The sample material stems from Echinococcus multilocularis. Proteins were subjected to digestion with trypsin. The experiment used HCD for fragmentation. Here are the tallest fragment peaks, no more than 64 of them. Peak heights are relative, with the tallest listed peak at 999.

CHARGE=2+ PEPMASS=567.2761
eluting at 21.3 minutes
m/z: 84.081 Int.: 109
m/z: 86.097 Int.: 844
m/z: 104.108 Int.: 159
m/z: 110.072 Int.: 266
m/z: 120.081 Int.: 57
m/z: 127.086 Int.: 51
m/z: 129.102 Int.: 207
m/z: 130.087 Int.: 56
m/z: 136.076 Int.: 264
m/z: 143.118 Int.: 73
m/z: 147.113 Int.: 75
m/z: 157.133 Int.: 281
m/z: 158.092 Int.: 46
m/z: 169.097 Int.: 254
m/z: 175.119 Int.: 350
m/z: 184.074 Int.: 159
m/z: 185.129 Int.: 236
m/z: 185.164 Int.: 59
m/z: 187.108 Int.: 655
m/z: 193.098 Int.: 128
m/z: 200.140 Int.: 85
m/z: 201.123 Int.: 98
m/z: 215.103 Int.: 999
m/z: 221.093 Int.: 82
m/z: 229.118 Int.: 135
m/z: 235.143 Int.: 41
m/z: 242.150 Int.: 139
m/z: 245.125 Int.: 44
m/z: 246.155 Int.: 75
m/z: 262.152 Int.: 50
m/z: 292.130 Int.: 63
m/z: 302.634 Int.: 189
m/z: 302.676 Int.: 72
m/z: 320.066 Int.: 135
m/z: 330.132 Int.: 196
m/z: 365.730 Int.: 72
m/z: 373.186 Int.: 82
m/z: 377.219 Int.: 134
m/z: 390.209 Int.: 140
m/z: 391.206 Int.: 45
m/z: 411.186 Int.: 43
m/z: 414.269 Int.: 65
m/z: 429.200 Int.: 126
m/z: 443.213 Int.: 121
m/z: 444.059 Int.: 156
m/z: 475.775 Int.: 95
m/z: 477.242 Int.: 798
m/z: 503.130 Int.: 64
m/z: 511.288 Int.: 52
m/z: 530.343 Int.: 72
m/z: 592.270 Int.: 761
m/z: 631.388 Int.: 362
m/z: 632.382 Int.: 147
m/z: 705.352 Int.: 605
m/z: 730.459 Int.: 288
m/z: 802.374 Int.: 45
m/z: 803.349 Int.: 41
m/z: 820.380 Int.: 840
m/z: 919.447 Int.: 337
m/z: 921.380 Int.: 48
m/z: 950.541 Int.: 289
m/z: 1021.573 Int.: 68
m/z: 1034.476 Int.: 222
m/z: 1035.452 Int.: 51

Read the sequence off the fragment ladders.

The precursor has m/z 567.2761 and charge 2+, which gives a neutral mass of 1132.538 Da.

y ions: C-terminus first, starting mass water plus a proton (19.018):
y1 175.119: +156.101 = R
y2 262.152: +87.033 = S
y 390.209: +128.057 = a gap (could be Q, or A + G, in either order)
y 477.242: +87.033 = S
y 592.270: +115.028 = D
y 705.352: +113.082 = L/I
y 820.380: +115.028 = D
y 919.447: +99.067 = V
y 1034.476: +115.029 = D
MH+ - last y ion: 99.07 = V

b series, read from the N-terminus, beginning at a proton (1.007):
b2 215.103: +214.096 = a gap (could be D + V, in either order)
b4 429.200: +214.097 = a gap (could be D + V, in either order)

Combined: VDVDLDS[128.057 Da]SR. These steps give only the mass of each gap. Each L may be isoleucine.

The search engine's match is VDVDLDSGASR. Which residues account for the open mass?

The gap of 128.057 is GA, calculated 128.059.
Total: 1132.536 Da calculated, 1132.538 Da from the precursor.

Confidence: high
Identified fragments:
mz,ion
175.119,y1
262.152,y2
390.209,y4
477.242,y5
592.270,y6
705.352,y7
820.380,y8
919.447,y9
1034.476,y10
215.103,b2
429.200,b4
158.092,y1-17
245.125,y2-17
373.186,y4-17
802.374,y8-18
803.349,y8-17
411.186,b4-18
187.108,a2
201.123,int DL-28
229.118,int DL
330.132,int DVD
443.213,int DVDL
86.097,immonium L/I
Likely also present: LAGYVTNLKR, charge 2, m/z 567.84; its peaks: b2 185.129, b3 242.150, y4 530.343, y5 631.388, y6 730.459, y8 950.541, y9 1021.573